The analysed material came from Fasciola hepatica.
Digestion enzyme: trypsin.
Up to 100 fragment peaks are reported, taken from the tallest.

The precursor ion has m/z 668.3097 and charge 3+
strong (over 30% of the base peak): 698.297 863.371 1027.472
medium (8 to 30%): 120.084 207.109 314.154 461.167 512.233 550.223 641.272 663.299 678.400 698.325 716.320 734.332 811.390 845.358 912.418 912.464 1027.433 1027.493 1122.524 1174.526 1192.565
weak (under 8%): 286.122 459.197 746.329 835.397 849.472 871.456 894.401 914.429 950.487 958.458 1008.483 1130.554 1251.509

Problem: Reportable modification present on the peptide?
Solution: Modifications to report: none.

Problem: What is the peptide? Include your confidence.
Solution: SFDEALAELDTLGEDSYK
Reliability: 99%

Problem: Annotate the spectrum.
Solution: 698.297 = y6; 1027.472 = y9; 863.371 = b8; 811.390 = y7; 1174.526 = b11-H2O; 512.233 = y4; 912.418 = y8; 663.299 = b6; 550.223 = b5; 207.109 = a2; 845.358 = b8-H2O; 1122.524 = y10-H2O; 641.272 = y5; 734.332 = b7; 461.167 = b4-H2O; 716.320 = b7-H2O; 958.458 = y17++